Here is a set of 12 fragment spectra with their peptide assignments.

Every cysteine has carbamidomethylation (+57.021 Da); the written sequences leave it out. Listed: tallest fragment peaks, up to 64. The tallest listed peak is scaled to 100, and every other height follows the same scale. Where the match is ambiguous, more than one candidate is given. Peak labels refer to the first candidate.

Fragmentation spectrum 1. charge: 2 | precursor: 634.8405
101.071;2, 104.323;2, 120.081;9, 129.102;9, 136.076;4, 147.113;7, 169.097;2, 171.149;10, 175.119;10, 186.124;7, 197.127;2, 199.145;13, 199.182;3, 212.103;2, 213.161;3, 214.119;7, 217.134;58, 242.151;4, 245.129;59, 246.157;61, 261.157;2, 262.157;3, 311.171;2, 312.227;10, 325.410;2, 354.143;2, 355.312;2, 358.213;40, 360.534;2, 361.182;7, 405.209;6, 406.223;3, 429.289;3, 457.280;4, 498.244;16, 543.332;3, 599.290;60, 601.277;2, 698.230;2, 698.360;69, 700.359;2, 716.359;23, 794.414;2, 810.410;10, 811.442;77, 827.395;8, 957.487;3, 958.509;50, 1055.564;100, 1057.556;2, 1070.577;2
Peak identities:
- 175.119: y1 +R
- 246.157: y2 +A
- 361.182: y3 +D
- 498.244: y4 +H
- 599.290: y5 +T
- 698.360: y6 +V
- 811.442: y7 +L
- 406.223: y7^2
- 958.509: y8 +F
- 1055.564: y9 +P
- 214.119: b3 +GGV
- 311.171: b4 +P
- 794.414: y7-17
- 186.124: a3
- 197.127: int VP
- 213.161: int LV
- 217.134: int PF-28
- 245.129: int PF
- 354.143: int THD
- 358.213: int PFL
- 457.280: int VPFL
- 120.081: imm. F
Candidate peptides:
1. GGVPFLVTHDAR: 99%
Modified residues: none
Mass error: -0.7 ppm
Matched intensity: 81%
Order not fixed by the main ion series: G1-V3

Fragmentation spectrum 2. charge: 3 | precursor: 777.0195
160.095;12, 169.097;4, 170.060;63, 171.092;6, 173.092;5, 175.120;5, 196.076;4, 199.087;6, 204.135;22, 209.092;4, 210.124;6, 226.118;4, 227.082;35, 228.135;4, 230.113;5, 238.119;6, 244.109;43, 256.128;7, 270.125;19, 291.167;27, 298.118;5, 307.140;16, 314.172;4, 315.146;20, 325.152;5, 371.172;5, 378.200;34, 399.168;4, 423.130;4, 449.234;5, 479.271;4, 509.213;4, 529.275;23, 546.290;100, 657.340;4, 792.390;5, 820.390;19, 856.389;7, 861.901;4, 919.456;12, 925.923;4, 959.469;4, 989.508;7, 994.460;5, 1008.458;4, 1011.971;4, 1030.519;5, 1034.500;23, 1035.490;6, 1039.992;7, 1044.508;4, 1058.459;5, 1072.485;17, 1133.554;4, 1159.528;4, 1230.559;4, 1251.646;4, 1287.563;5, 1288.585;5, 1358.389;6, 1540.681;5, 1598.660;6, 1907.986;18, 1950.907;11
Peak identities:
- 204.135: y2 +GK
- 291.167: y3 +S
- 378.200: y4 +S
- 449.234: y5 +A
- 546.290: y6 +P
- 856.389: y8 +YM(ox)
- 1058.459: y10 +SD
- 244.109: b2 +WG
- 315.146: b3 +A
- 792.390: y8-64
- 1950.907: y18-64
- 230.113: int GAT
- 238.119: int PAS-18
- 256.128: int PAS
Candidate peptides:
1. WGATQEVVRDESDYM(ox)PASSGK: 90%
Modified residues: oxidation on M15
Mass error: +1.6 ppm
Matched intensity: 40%
Protein: Hyaluronan/mRNA-binding protein domain-containing protein (BJF96_g4464, A0A2J8E6J3)
Protein positions: 205-225
Taxon: Verticillium dahliae
Order not fixed by the main ion series: W1-G2, T4-E11, S12-D13, Y14-M15, G20-K21

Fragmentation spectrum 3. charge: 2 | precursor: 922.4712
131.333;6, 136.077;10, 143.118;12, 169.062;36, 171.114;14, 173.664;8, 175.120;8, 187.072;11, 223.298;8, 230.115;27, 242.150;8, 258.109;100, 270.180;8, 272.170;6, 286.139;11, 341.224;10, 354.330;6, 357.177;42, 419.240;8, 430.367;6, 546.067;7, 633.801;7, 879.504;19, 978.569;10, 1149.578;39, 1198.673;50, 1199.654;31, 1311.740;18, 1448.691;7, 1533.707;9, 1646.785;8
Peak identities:
- 175.120: y1 +R
- 272.170: y2 +P
- 419.240: y3 +F
- 879.504: y7
- 978.569: y8 +V
- 1198.673: y10 +GY
- 1311.740: y11 +I
- 357.177: int GEIG
- 136.077: imm. Y
Candidate peptides:
1. DSGSGEIGYVTFVLFPR: 90%
Modified residues: none
Mass error: +6.8 ppm
Matched intensity: 31%
Order not fixed by the main ion series: D1-E6, G8-Y9, T11-L14

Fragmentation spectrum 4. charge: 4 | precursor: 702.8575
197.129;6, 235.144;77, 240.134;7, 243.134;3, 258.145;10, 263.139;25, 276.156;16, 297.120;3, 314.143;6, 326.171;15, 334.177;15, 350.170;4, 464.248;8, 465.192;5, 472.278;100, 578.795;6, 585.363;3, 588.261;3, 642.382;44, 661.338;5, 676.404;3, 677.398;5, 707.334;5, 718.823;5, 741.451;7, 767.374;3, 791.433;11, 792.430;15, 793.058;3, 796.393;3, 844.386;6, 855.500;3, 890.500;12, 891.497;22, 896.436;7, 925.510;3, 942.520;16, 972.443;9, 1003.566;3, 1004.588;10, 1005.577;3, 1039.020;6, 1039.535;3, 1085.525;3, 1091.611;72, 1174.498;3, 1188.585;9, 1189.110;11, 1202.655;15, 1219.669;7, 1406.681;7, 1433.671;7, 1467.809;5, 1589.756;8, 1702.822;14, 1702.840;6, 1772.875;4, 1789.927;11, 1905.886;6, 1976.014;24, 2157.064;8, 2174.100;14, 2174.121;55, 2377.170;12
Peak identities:
- 276.156: y2 +EK
- 472.278: y4 +PV
- 585.363: y5 +L
- 642.382: y6 +G
- 741.451: y7 +V
- 855.500: y8 +N
- 942.520: y9 +S
- 1202.655: y11 +IF
- 1467.809: y13 +HQ
- 1789.927: y16 +ANH
- 1976.014: y17 +W
- 1039.020: y18^2 +T
- 2174.121: y19 +P
- 1188.585: y21^2 +SD
- 334.177: b3 +AVY
- 258.145: y2-18
- 925.510: y9-17
- 1772.875: y16-17
- 2157.064: y19-17
- 1702.822: b15-17
- 197.129: int PV
- 235.144: int VY-28
- 263.139: int VY
- 326.171: int PVE
- 350.170: int YVS
Candidate peptides:
1. AVYVSDPTWANHHQIFSNVGLPVEK: 99%
Modified residues: none
Mass error: -0.8 ppm
Matched intensity: 60%
Order not fixed by the main ion series: A1-Y3, S5-D6, A10-H12, H13-Q14, I15-F16, P22-V23, E24-K25

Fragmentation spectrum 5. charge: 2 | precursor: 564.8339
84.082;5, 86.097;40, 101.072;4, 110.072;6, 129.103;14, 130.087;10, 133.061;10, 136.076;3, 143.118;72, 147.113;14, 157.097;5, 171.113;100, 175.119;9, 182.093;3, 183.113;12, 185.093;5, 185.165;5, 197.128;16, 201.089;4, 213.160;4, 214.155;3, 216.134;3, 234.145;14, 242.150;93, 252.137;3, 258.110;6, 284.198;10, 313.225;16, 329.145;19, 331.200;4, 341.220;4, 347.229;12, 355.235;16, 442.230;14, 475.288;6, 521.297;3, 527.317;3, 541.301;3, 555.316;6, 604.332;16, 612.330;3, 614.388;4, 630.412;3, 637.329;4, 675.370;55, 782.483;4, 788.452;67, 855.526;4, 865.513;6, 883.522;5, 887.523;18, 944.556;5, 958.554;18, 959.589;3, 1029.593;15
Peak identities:
- 147.113: y1 +K
- 234.145: y2 +S
- 347.229: y3 +I
- 475.288: y4 +Q
- 604.332: y5 +E
- 675.370: y6 +A
- 788.452: y7 +L
- 887.523: y8 +V
- 958.554: y9 +A
- 1029.593: y10 +A
- 171.113: b2 +VA
- 242.150: b3 +A
- 341.220: b4 +V
- 129.103: y1-18
- 130.087: y1-17
- 216.134: y2-18
- 143.118: a2
- 214.155: a3
- 313.225: a4
- 185.165: int VL-28
- 201.089: int AE
- 213.160: int VL
- 258.110: int EQ
- 284.198: int AVL
- 329.145: int AEQ
- 355.235: int AAVL
- 442.230: int LAEQ
- 84.082: imm. K-17
- 86.097: imm. L/I
- 101.072: imm. Q
Candidate peptides:
1. VAAVLAEQISK: 99%
Modified residues: none
Mass error: -1.6 ppm
Matched intensity: 84%
Protein: Phospho-2-dehydro-3-deoxyheptonate aldolase (BJF96_g4741, A0A2J8FQD2)
Protein positions: 296-306
Taxon: Verticillium dahliae
Order not fixed by the main ion series: none

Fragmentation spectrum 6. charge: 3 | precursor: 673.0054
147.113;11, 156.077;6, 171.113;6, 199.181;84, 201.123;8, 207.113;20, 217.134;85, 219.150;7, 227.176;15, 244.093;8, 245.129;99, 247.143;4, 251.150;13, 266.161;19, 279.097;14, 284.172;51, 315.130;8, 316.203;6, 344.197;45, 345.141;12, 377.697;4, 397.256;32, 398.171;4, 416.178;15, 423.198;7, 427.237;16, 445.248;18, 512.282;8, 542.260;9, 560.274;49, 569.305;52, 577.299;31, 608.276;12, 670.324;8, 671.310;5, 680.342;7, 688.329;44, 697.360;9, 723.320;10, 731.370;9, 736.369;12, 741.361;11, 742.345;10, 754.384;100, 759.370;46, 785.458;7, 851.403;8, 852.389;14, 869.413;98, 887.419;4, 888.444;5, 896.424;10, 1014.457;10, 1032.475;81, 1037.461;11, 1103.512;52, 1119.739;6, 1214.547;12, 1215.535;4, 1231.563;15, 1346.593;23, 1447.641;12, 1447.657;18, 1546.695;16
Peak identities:
- 147.113: y1 +K
- 284.172: y2 +H
- 397.256: y3 +I
- 512.282: y4 +D
- 569.305: y5 +G
- 697.360: y6 +Q
- 754.384: y7 +G
- 377.697: y7^2
- 869.413: y8 +D
- 1032.475: y9 +Y
- 1103.512: y10 +A
- 1231.563: y11 +Q
- 1346.593: y12 +D
- 1447.641: y13 +T
- 227.176: b2 +LI
- 266.161: y2-18
- 680.342: y6-17
- 736.369: y7-18
- 851.403: y8-18
- 852.389: y8-17
- 1014.457: y9-18
- 1214.547: y11-17
- 199.181: a2
- 201.123: int VT
- 217.134: int PF-28
- 219.150: int FV-28
- 244.093: int DQ
- 245.129: int PF
- 247.143: int FV
- 251.150: int IH
- 279.097: int YD
- 315.130: int DQA
- 344.197: int PFV
- 345.141: int TDQ
- 416.178: int TDQA
- 423.198: int GDIH
- 445.248: int PFVT
- 560.274: int PFVTD
- 688.329: int PFVTDQ
Candidate peptides:
1. LIPFVTDQAYDGQGDIHK: 99%
Modified residues: none
Mass error: -0.4 ppm
Matched intensity: 80%
Protein: HpcH/HpaI aldolase/citrate lyase domain-containing protein (BJF96_g15, A0A2J8CHM9)
Protein positions: 147-164
Taxon: Verticillium dahliae
Order not fixed by the main ion series: P3-V5

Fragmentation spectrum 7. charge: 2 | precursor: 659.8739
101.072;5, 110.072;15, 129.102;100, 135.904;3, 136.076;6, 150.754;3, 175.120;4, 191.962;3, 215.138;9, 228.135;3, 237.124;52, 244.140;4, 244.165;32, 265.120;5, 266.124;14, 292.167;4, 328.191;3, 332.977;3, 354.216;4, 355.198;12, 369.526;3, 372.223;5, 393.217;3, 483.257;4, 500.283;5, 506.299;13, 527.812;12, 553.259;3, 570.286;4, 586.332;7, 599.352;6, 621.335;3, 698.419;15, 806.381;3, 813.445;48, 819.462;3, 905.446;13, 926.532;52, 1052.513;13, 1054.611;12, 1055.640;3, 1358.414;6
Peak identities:
- 244.165: y2 +PK
- 372.223: y3 +Q
- 500.283: y4 +Q
- 599.352: y5 +V
- 698.419: y6 +V
- 813.445: y7 +D
- 926.532: y8 +L
- 1054.611: y9 +K
- 527.812: y9^2
- 265.120: b2 +TY
- 393.217: b3 +K
- 506.299: b4 +L
- 621.335: b5 +D
- 819.462: b7 +VV
- 129.102: y1-18
- 354.216: y3-18
- 355.198: y3-17
- 483.257: y4-17
- 237.124: a2
- 228.135: int VQ
- 292.167: int YK
- 101.072: imm. Q
- 136.076: imm. Y
Candidate peptides:
1. TYKLDVVQQPK: 99%
Modified residues: none
Mass error: +3.0 ppm
Matched intensity: 78%
Order not fixed by the main ion series: T1-Y2, P10-K11

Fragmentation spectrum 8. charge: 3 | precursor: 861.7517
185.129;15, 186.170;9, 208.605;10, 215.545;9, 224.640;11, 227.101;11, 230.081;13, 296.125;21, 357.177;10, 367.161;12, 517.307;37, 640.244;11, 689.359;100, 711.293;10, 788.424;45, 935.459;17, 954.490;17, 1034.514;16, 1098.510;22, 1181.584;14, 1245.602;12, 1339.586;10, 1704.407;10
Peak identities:
- 517.307: y5
- 689.359: y7 +GD
- 788.424: y8 +V
- 935.459: y9 +M(ox)
- 1098.510: y10 +Y
- 1245.602: y11 +F
- 185.129: b2 +AI
- 954.490: b10
- 1034.514: b11-17
- 227.101: int PE
- 357.177: int GDAL
Candidate peptides:
1. AILNGEGDALPESAFYM(ox)VGDLASAR: 90%
Modified residues: oxidation on M17
Mass error: +0.4 ppm
Matched intensity: 68%
Protein: ATP synthase subunit beta (BJF96_g6246, A0A2J8CRE1)
Protein positions: 480-504
Taxon: Verticillium dahliae
Order not fixed by the main ion series: A1-I2, L3-L10, P11-A14, G19-D20, L21-R25

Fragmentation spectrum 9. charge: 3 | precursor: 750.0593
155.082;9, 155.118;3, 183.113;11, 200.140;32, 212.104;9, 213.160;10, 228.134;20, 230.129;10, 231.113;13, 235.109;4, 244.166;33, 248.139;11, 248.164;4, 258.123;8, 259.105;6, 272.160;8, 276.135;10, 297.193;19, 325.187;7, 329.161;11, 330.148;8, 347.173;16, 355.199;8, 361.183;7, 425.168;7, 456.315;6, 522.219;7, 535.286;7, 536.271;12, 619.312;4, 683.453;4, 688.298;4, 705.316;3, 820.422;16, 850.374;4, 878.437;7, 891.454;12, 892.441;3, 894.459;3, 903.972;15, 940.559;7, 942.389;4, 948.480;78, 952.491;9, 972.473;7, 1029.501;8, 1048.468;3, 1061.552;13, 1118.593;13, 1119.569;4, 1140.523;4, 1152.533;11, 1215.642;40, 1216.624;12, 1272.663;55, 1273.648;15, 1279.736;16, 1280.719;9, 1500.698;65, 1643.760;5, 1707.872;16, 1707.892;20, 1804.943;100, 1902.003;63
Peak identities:
- 456.315: y4
- 683.453: y6 +AR
- 940.559: y8 +QE
- 1279.736: y11 +PEL
- 1707.892: y15
- 1804.943: y16 +P
- 1902.003: y17 +P
- 276.135: b2 +QF
- 347.173: b3 +A
- 894.459: y16-17^2
- 258.123: b2-18
- 259.105: b2-17
- 329.161: b3-18
- 330.148: b3-17
- 850.374: b8-18
- 1048.468: b10-18
- 248.139: a2
- 425.168: int PPDD
- 522.219: int PPPDD
Candidate peptides:
1. QFAPPPDDTPELQEARPIVK: 90%
Modified residues: none
Mass error: +1.1 ppm
Matched intensity: 32%
Order not fixed by the main ion series: Q1-F2, P6-T9, P10-L12, Q13-E14, A15-R16, P17-K20

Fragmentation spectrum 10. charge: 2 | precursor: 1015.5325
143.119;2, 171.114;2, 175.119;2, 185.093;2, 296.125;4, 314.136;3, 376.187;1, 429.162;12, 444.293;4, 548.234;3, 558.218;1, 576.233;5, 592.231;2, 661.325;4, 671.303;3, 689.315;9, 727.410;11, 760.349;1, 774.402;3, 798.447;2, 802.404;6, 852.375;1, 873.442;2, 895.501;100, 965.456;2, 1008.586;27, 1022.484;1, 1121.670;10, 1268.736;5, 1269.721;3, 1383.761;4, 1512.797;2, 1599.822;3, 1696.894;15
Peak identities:
- 175.119: y1 +R
- 444.293: y4 +GVL
- 727.410: y7 +PGE
- 798.447: y8 +A
- 895.501: y9 +P
- 1008.586: y10 +L
- 1121.670: y11 +L
- 1268.736: y12 +F
- 1383.761: y13 +D
- 1512.797: y14 +E
- 1696.894: y16 +PS
- 171.114: b2 +AV
- 1022.484: b9
- 143.119: a2
- 185.093: int PS
- 296.125: int PSE-18
- 314.136: int PSE
- 376.187: int DFL
- 429.162: int PSED
- 576.233: int PSEDF
- 689.315: int PSEDFL
Candidate peptides:
1. AVYPSEDFLLPAPGEGVLR: 99%
Modified residues: none
Mass error: -0.8 ppm
Matched intensity: 87%
Protein: Aspartate--tRNA ligase, cytoplasmic (BJF96_g3800, A0A2J8C7E0)
Protein positions: 410-428
Taxon: Verticillium dahliae
Order not fixed by the main ion series: A1-V2, P4-S5, P13-E15, G16-L18

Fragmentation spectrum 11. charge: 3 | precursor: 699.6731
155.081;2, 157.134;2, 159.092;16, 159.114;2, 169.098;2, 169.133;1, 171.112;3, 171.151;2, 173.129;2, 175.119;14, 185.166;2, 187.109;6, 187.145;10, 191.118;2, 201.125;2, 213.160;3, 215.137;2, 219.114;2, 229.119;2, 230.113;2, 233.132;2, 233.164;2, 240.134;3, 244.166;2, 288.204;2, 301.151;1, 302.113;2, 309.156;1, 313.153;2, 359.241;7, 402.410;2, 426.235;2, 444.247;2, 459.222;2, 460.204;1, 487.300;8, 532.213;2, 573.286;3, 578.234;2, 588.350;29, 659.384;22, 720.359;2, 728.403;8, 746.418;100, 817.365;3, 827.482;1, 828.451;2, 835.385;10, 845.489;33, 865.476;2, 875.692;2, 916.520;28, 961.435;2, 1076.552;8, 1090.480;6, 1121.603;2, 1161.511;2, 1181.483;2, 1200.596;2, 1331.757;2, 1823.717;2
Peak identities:
- 175.119: y1 +R
- 288.204: y2 +L
- 359.241: y3 +A
- 487.300: y4 +Q
- 588.350: y5 +T
- 659.384: y6 +A
- 746.418: y7 +S
- 845.489: y8 +V
- 916.520: y9 +A
- 1076.552: y10 +C
- 171.112: b2 +IG
- 444.247: b5 +SSV
- 573.286: b6 +E
- 720.359: b7 +F
- 835.385: b8 +D
- 1181.483: b10 +WC
- 728.403: y7-18
- 827.482: y8-18
- 828.451: y8-17
- 240.134: b3-18
- 426.235: b5-18
- 817.365: b8-18
- 159.114: int SV-28
- 169.098: int SV-18
- 187.109: int SV
- 201.125: int VE-28
- 229.119: int VE
- 230.113: int TQ
- 301.151: int ATQ
- 302.113: int DW
- 159.092: imm. W
Candidate peptides:
1. IGSSVEFDWCAVSATQALR: 99%
Modified residues: only the fixed ones
Mass error: -1.1 ppm
Matched intensity: 83%
Order not fixed by the main ion series: I1-G2, S3-V5

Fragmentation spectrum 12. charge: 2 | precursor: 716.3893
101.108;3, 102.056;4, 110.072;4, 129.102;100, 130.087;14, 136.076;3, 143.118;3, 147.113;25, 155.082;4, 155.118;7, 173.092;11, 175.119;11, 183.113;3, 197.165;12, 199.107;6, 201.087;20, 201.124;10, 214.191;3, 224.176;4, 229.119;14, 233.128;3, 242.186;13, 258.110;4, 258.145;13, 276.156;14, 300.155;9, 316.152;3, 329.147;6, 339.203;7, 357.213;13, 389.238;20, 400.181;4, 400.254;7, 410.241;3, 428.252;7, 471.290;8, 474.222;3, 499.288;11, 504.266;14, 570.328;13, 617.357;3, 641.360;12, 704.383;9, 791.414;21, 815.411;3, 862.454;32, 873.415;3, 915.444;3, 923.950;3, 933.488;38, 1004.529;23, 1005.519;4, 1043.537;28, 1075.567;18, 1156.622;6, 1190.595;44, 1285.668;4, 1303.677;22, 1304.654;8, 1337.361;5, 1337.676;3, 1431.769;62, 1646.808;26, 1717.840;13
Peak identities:
- 147.113: y1 +K
- 276.156: y2 +E
- 389.238: y3 +L
- 504.266: y4 +D
- 617.357: y5 +L
- 704.383: y6 +S
- 791.414: y7 +S
- 862.454: y8 +A
- 933.488: y9 +A
- 1004.529: y10 +A
- 1075.567: y11 +A
- 1190.595: y12 +D
- 1303.677: y13 +L
- 242.186: b2 +KL
- 357.213: b3 +D
- 428.252: b4 +A
- 499.288: b5 +A
- 570.328: b6 +A
- 641.360: b7 +A
- 1043.537: b11
- 1156.622: b12 +L
- 1285.668: b13 +E
- 129.102: y1-18
- 130.087: y1-17
- 258.145: y2-18
- 224.176: b2-18
- 339.203: b3-18
- 410.241: b4-18
- 101.108: a1
- 214.191: a2
- 400.254: a4
- 471.290: a5
- 1431.769: prec
- 183.113: int SL-18
- 201.124: int SL
- 229.119: int LD
- 258.110: int DAA
- 300.155: int LDA
- 316.152: int SLD
- 329.147: int DAAA
- 102.056: imm. E
Candidate peptides:
1. KLDAAAASSLDLEK: 99%
Modified residues: none
Mass error: +1.7 ppm
Matched intensity: 80%
Protein: Transaldolase (BJF96_g5255, A0A444RSW9)
Protein positions: 263-276
Taxon: Verticillium dahliae
Order not fixed by the main ion series: none

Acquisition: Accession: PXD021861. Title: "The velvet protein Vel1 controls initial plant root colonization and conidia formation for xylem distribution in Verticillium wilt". The sample was prepared from Verticillium dahliae JR2. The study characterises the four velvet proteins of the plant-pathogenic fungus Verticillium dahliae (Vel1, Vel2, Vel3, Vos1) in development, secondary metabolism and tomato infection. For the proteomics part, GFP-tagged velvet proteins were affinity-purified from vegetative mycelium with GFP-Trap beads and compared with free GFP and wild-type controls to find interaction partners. Digested with trypsin. Note that the instrument was Q Exactive HF. Processing: isotope clusters collapsed and converted to charge 1; other peaks left as measured.